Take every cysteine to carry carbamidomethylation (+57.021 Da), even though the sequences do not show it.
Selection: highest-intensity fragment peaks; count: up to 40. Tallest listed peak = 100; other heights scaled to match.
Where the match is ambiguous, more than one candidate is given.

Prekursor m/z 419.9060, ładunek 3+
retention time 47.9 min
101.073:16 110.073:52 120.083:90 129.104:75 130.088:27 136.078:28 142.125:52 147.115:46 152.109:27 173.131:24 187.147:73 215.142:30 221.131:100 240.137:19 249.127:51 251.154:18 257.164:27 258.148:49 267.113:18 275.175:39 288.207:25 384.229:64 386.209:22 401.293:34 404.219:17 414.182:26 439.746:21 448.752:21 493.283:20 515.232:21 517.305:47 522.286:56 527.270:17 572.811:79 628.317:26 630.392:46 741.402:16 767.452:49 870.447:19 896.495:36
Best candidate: LTFEHLLEQK, probability 0.99
Modified residues: none
Calculated mass: 1256.6765 Da
Error: +15.6 ppm
Protein match: Carbamoyl-phosphate synthase small subunit (CKN69_01940, A0A5F0MX12)
Residues: 278-287
Organism: Carnobacterium divergens
Matched peaks:
mz,ion
221.131,TF-28 internal
120.083,immonium F
572.811,y9^2
129.104,y1-18
187.147,a2
384.229,y6^2
522.286,y8^2
110.073,immonium H
249.127,TF internal
258.148,y2-17
767.452,y6
517.305,y4
147.115,y1
630.392,y5
275.175,y2
896.495,y7
215.142,b2
130.088,y1-17
257.164,y2-18
414.182,FEH internal
628.317,b5
386.209,y3-18
515.232,TFEH internal
439.746,y7-18^2
448.752,y7^2
493.283,EHLL internal
251.154,HL internal
267.113,EH internal
404.219,y3
527.270,FEHL internal
101.073,immonium Q
741.402,b6

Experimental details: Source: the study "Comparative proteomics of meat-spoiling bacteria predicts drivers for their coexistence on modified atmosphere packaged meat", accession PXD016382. Sample conditions: material: bacterial cells; medium: meat simulation medium; time: exponential growth phase. Proteins were digested with trypsin. Mass spectrometer: Q Exactive HF-X. Fragmentation method: HCD.